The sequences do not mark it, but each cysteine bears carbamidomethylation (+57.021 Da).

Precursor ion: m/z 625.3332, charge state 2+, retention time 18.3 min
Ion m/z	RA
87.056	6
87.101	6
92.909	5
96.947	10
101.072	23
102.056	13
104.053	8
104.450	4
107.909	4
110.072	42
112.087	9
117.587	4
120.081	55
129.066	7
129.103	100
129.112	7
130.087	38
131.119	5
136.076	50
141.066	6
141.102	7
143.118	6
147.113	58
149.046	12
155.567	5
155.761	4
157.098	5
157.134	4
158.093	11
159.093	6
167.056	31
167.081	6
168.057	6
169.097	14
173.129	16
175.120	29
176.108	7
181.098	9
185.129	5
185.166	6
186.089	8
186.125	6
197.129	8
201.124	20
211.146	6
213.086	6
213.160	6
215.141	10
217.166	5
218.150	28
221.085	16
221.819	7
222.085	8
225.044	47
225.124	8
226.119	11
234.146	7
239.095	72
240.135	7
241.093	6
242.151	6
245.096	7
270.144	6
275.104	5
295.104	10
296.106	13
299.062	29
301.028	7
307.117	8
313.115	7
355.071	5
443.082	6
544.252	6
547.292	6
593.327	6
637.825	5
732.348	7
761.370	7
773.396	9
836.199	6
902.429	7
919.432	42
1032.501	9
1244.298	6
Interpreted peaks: y1 147.113 | y2 218.150 | y5 593.327 | b8 919.432 | b9 1032.501 | y1-H2O 129.103 | y1-NH3 130.087 | y2-NH3 201.124 | a1 87.056 | immonium R-NH3 112.087 | immonium F 120.081
Top hit: NGDRITFDIAK (90%)
Mods: none
Theoretical neutral mass: 1248.6463 Da
Matched intensity: 32%
Protein: Dihydroxy-acid dehydratase (ilvD, A0A0K2GGT9)
Species: Nitrospira moscoviensis
Measured neutral mass: 1248.652 Da

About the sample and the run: Organism(s): Nitrospira moscoviensis. Sample conditions: strain: M-1; genome: NZ_CP011801.1; material: cells; medium: NOB mineral salts medium with nitrite; setting: membrane bioreactor, steady state; extract: membrane protein fraction (DDM solubilised). Protein cleavage by trypsin. Spectra from Q Exactive.